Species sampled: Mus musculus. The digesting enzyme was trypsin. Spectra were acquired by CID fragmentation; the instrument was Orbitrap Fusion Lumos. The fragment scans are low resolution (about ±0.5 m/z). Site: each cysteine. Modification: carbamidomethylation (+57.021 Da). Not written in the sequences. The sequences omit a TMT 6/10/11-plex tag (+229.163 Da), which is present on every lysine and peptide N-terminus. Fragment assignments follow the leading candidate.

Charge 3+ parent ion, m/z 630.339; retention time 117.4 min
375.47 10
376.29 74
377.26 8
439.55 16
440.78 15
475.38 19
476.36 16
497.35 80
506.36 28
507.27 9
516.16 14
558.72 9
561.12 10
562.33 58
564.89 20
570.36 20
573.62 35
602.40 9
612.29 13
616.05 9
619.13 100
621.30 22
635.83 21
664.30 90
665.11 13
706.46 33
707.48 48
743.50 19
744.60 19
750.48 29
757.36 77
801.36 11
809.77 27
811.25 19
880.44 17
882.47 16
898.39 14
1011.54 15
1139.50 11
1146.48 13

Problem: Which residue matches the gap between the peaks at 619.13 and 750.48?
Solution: The interval measures 131.35 and matches methionine (M), residue mass 131.04.

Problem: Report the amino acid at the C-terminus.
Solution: Lysine, K.

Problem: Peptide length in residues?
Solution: It has 12 residues.

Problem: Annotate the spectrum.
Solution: 376.29 [y1] | 377.26 [y1 iso1] | 497.35 [b7-18^2] | 506.36 [b7^2] | 562.33 [y2] | 570.36 [b8^2] | 602.40 [y3-17] | 619.13 [y3] | 635.83 [b9^2] | 664.30 [b4 or b10^2] | 750.48 [y4] | 757.36 [b11^2] | 811.25 [b5] | 880.44 [b6-18] | 898.39 [b6] | 1011.54 [b7] | 1139.50 [b8]

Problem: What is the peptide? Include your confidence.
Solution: YGDVFSLQMGWK
Estimated probability: 99%
Runners-up: none in contention

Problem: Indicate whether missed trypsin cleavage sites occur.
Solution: There are none.